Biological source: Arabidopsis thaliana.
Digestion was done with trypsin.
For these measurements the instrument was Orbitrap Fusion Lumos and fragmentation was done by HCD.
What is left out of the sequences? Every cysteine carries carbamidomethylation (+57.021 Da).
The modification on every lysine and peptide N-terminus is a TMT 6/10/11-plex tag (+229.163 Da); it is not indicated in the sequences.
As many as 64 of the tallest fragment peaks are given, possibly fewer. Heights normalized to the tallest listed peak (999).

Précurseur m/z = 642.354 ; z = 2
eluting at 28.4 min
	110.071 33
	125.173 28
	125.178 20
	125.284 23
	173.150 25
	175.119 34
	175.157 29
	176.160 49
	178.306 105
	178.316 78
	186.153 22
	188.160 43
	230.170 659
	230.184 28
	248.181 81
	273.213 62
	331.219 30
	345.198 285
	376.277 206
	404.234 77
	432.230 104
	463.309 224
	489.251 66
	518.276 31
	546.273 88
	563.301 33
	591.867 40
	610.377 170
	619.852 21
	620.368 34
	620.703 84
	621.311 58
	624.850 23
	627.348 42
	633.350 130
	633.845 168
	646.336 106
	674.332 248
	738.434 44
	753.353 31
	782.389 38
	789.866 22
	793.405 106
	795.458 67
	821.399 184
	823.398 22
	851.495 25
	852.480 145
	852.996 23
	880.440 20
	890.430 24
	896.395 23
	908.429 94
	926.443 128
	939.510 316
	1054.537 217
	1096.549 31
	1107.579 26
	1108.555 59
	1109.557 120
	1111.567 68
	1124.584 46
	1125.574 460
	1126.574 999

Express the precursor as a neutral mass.
By the relation M = (m/z − 1.00728) × 2, M is 1282.693 Da.

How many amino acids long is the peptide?
The peptide is 8 residues long.

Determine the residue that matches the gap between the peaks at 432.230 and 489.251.
A gap of 57.021 fits glycine (G), residue mass 57.021.

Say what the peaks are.
376.277: y1 | 463.309: y2 | 610.377: y3 | 738.434: y4 | 795.458: y5 | 852.480: y6 | 939.510: y7 | 345.198: b1 | 432.230: b2 | 489.251: b3 | 546.273: b4 | 674.332: b5 | 821.399: b6 | 908.429: b7 | 890.430: b7-H2O | 404.234: a2 | 518.276: a4 | 646.336: a5 | 793.405: a6 | 880.440: a7 | 633.350: p-H2O++ | 633.845: p-NH3++ | 230.170: intact tag

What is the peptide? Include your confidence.
DSGGQFSK - high

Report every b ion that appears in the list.
b1, b2, b3, b4, b5, b6 and b7.

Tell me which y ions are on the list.
y1, y2, y3, y4, y5, y6 and y7.